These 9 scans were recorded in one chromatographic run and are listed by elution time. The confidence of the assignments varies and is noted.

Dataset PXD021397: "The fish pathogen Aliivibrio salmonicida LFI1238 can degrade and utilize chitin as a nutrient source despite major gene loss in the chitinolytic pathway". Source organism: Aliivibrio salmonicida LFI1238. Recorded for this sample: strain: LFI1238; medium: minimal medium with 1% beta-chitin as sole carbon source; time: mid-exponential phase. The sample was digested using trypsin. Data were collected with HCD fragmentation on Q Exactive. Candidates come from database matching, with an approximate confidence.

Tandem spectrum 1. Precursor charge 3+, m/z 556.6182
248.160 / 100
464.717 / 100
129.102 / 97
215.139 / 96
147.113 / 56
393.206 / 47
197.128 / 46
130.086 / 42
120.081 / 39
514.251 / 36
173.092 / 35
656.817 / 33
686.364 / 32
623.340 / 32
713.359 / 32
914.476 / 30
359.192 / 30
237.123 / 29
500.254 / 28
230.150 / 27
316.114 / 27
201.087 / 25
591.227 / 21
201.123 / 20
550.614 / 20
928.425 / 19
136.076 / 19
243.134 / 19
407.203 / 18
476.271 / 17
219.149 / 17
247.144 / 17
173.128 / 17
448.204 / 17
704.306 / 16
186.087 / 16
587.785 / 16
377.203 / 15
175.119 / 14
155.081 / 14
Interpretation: ELISHGH(+57.02)DVFVETK (possible); alternatively ELISH(+57.02)GHDVFVETK (unlikely); alternatively ELISHGHD(+57.02)VFVETK (unlikely)
Observed mass: 1666.833 Da
Matched peaks, assuming the first: 120.08 Imm-F | 129.10 y1-H2O | 130.09 y1-NH3 | 147.11 y1 | 173.13 IS-CO internal | 201.12 IS internal | 215.14 a2 | 219.15 VF-CO internal | 230.15 y2-H2O | 243.13 b2 | 247.14 VF internal | 248.16 y2 | 359.19 y3-H2O | 377.20 y3 | 407.20 b7-H2O++ | 464.72 b8-H2O++ | 476.27 y4 | 514.25 b9-H2O++ | 550.61 prec-H2O+++ | 587.79 b10-H2O++ | 623.34 y5 | 656.82 y11++ | 713.36 y12++ | 928.43 b8-H2O

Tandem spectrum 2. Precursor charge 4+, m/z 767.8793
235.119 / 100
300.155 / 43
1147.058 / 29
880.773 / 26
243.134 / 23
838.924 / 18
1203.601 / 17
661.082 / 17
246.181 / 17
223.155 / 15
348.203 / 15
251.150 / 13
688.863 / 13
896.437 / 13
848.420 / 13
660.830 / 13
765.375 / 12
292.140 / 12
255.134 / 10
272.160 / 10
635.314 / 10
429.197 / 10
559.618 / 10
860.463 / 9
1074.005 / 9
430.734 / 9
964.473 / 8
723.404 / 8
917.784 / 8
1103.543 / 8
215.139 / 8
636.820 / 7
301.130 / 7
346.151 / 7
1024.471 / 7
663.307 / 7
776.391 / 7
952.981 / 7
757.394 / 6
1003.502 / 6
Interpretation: DALEPHISAETLDYHHGK(+57.02)HHNTYVVK (unlikely); alternatively DALEPHISAETLDYHHGKH(+57.02)HNTYVVK (unlikely); alternatively DALEPHISAETLDYHH(+57.02)GKHHNTYVVK (unlikely)
Observed mass: 3067.488 Da
Matched peaks, assuming the first: 215.14 TL internal | 223.16 HI-CO internal | 235.12 PH internal | 243.13 LE internal | 246.18 y2 | 251.15 HI internal | 272.16 a3 | 300.16 b3 | 301.13 YH internal | 348.20 PHI internal | 429.20 b4 | 430.73 y7++ | 559.62 y13+++ | 635.31 a6 | 663.31 b6 | 688.86 y11++ | 723.40 y6 | 757.39 y12++ | 776.39 b7 | 838.92 y13++ | 848.42 y21+++ | 860.46 y7 | 880.77 y22+++ | 896.44 y14++ | 952.98 y15++ | 1003.50 y16++ | 1103.54 y18++ | 1147.06 y19++ | 1203.60 y20++

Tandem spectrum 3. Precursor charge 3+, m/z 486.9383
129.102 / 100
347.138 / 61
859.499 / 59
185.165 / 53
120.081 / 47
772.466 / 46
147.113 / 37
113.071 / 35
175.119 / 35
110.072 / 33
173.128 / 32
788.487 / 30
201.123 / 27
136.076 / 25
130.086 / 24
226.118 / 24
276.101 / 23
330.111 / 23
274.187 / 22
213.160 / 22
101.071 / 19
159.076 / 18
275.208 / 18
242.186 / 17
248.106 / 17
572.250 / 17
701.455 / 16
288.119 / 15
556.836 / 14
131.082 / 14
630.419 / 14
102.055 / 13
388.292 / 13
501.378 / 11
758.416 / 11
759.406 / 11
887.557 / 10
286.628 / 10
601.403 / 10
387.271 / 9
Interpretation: (+57.02)-M(+15.99)AAPQVSAEILKK (likely)
Observed mass: 1457.793 Da
Matched peaks: 101.07 Imm-Q | 102.06 Imm-E | 129.10 y1-H2O | 130.09 y1-NH3 | 147.11 y1 | 248.11 a2 | 275.21 y2 | 276.10 b2 | 288.12 SAE internal | 347.14 b3 | 388.29 y3 | 501.38 y4 | 556.84 y10++ | 572.25 b5 | 630.42 y5 | 701.46 y6 | 788.49 y7 | 887.56 y8

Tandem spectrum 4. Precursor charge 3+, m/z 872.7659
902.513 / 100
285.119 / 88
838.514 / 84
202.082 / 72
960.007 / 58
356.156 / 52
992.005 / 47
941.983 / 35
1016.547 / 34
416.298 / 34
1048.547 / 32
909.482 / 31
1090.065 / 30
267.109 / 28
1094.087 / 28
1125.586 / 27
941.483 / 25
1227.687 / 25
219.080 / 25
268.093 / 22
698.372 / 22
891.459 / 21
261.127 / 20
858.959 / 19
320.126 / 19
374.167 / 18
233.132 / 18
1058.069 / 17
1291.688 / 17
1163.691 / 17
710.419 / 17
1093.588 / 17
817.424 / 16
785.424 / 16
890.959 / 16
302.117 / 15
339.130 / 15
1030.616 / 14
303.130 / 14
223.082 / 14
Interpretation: NSTAM(+15.99)LTTFNEVNM(+31.99)KPIMELRK (unlikely); alternatively NSTAM(+15.99)LTTFNEVNMKPIM(+31.99)ELRK (unlikely)
Observed mass: 2615.276 Da
Matched peaks, assuming the first: 202.08 b2 | 285.12 b3-H2O | 302.12 TAM(+15.99)-H2O internal | 303.13 b3 | 320.13 TAM(+15.99) internal | 356.16 b4-H2O | 374.17 b4 | 416.30 y3 | 817.42 y13++ | 890.96 y14++ | 891.46 y14++ iso1 | 941.48 y15++ | 941.98 y15++ iso1 | 992.01 y16++ | 1048.55 y17++ | 1291.69 y10

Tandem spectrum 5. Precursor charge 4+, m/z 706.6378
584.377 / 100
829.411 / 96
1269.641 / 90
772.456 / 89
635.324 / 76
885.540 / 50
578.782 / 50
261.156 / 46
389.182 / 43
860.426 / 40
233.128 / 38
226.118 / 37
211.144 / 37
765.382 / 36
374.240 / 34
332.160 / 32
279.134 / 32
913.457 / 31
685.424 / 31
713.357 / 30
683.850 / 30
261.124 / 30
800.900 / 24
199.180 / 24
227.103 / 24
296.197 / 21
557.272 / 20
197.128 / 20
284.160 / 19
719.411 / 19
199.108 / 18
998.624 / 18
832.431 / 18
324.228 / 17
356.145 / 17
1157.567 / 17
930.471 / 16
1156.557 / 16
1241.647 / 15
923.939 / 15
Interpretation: M(+15.99)N(+0.98)NHIRPLYIPYAGPALLSTPLLNK (possible); alternatively M(+15.99)NN(+0.98)HIRPLYIPYAGPALLSTPLLNK (possible)
Observed mass: 2822.522 Da
Matched peaks, assuming the first: 199.11 TP internal | 211.14 PL internal | 226.12 AGP internal | 233.13 PY-CO internal | 261.12 PY internal | 261.16 y2 | 324.23 PLL internal | 332.16 PYA internal | 374.24 y3 | 389.18 PYAG internal | 557.27 PYAGPA internal | 578.78 b9++ | 584.38 y5 | 635.32 b10++ | 683.85 b11++ | 685.42 y6 | 765.38 b12++ | 772.46 y7 | 800.90 b13++ | 829.41 b14++ | 885.54 y8 | 913.46 b16++ | 998.62 y9 | 1156.56 b9 | 1157.57 b9 iso1 | 1241.65 a10 | 1269.64 b10

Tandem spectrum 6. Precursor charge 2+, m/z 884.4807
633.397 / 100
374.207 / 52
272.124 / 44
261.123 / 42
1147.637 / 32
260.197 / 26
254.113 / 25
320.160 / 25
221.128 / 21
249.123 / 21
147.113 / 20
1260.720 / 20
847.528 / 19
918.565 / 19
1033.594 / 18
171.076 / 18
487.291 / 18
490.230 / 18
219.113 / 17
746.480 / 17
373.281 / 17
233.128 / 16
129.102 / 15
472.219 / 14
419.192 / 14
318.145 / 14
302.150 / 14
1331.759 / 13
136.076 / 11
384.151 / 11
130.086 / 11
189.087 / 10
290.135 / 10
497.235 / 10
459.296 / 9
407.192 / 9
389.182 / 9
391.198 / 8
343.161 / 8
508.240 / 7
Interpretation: TSTFALNN(+0.98)ATLPYIIK (confident)
Monoisotopic mass: 1766.9455 Da; Backbone bonds with an ion: 13 of 15; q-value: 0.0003; Observed mass: 1766.947 Da
Matched peaks: 129.10 y1-H2O | 130.09 y1-NH3 | 136.08 Imm-Y | 147.11 y1 | 171.08 b2-H2O | 189.09 b2 | 219.11 FA internal | 221.13 TF-CO internal | 233.13 PY-CO internal | 249.12 TF internal | 260.20 y2 | 261.12 PY internal | 272.12 b3-H2O | 290.14 b3 | 302.15 TFA-H2O internal | 320.16 TFA internal | 343.16 LNN(+0.98) internal | 373.28 y3 | 374.21 LPY internal | 407.19 STFA internal | 419.19 b4-H2O | 487.29 LPYI internal | 490.23 b5-H2O | 508.24 b5 | 633.40 y5 | 746.48 y6 | 847.53 y7 | 918.57 y8 | 1033.59 y9 | 1147.64 y10 | 1260.72 y11 | 1331.76 y12

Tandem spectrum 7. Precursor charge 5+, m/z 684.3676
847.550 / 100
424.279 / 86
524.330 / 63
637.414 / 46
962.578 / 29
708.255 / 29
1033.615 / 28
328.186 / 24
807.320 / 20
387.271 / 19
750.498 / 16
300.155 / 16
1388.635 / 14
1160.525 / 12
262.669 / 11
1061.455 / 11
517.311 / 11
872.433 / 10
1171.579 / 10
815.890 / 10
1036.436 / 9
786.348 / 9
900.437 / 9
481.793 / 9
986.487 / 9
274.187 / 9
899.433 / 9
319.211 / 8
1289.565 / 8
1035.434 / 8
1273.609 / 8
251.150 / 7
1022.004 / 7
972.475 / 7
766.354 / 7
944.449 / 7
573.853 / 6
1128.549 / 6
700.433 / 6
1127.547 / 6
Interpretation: DIVLEMRGEETDLDKNLVEALADPLIHLVR with an M+1 precursor (probable)
Monoisotopic mass: 3415.8021 Da; Backbone bonds with an ion: 13 of 29; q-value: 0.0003; Observed mass: 3416.802 Da (M+1 peak)
Matched peaks: 251.15 IH internal | 262.67 y4++ | 274.19 y2 | 300.16 VEA internal | 319.21 y5++ | 328.19 b3 | 387.27 y3 | 424.28 y7++ | 481.79 y8++ | 517.31 y9++ | 524.33 y4 | 573.85 y10++ | 637.41 y5 | 750.50 y6 | 847.55 y7 | 962.58 y8 | 986.49 b17++ | 1033.62 y9 | 1127.55 b20-NH3++ | 1273.61 b11 | 1388.64 b12

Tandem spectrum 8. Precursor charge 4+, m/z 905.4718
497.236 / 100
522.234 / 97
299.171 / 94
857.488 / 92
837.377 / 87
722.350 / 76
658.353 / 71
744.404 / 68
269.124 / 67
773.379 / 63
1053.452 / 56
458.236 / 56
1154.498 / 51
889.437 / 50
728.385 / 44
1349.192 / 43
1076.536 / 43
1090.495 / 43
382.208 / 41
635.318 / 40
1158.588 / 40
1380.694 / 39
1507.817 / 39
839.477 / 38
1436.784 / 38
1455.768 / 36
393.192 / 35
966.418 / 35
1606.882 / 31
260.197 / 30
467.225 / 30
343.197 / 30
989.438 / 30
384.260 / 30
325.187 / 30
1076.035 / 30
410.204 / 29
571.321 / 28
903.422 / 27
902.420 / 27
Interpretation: IQGIGAGFIPGNLDLTLIDRVEAVTSEDSIEM(+15.99)AR with an M+2 precursor (probable)
Monoisotopic mass: 3615.8454 Da; Backbone bonds with an ion: 12 of 33; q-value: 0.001; Observed mass: 3617.858 Da (M+2 peak)
Matched peaks: 269.12 PGN internal | 299.17 b3 | 382.21 IPGN internal | 393.19 y3 | 458.24 y4-CH4SO | 497.24 PGNLD internal | 522.23 y4 | 571.32 y5-CH4SO | 635.32 y5 | 658.35 y6-CH4SO | 722.35 y6 | 744.40 b8 | 773.38 y7-CH4SO | 837.38 y7 | 839.48 b9-H2O | 857.49 b9 | 902.42 y8-CH4SO | 903.42 y16-H2O++ | 966.42 y8 | 1053.45 y9 | 1076.04 y19++ | 1076.54 y19++ iso1 | 1090.50 y10-CH4SO | 1154.50 y10 | 1380.69 y25++

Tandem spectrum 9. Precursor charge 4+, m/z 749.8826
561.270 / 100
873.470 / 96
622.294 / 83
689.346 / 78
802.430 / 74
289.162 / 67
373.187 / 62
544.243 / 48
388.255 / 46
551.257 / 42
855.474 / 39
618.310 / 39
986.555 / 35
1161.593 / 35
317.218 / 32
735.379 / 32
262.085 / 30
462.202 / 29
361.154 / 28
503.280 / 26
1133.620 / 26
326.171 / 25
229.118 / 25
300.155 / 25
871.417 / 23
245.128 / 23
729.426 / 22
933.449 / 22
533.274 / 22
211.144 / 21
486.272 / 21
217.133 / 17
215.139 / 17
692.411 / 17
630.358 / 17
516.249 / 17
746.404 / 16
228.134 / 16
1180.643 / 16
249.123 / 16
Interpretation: SLM(+15.99)NVPFQLANSDLDAQFLALADDAGLK with an M+3 precursor (probable)
Monoisotopic mass: 2992.4852 Da; Backbone bonds with an ion: 12 of 27; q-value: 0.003; Observed mass: 2995.501 Da (M+3 peak)
Matched peaks: 217.13 PF-CO internal | 229.12 DL internal | 245.13 PF internal | 262.09 M(+15.99)N internal | 300.16 LDA internal | 317.22 y3 | 361.15 M(+15.99)NV internal | 373.19 PFQ internal | 388.26 y4 | 462.20 b4 | 486.27 PFQL internal | 503.28 y5 | 533.27 a5 | 544.24 b5-NH3 | 561.27 b5 | 618.31 y6 | 689.35 y7 | 802.43 y8 | 873.47 y9 | 933.45 b8 | 986.56 y10 | 1133.62 y11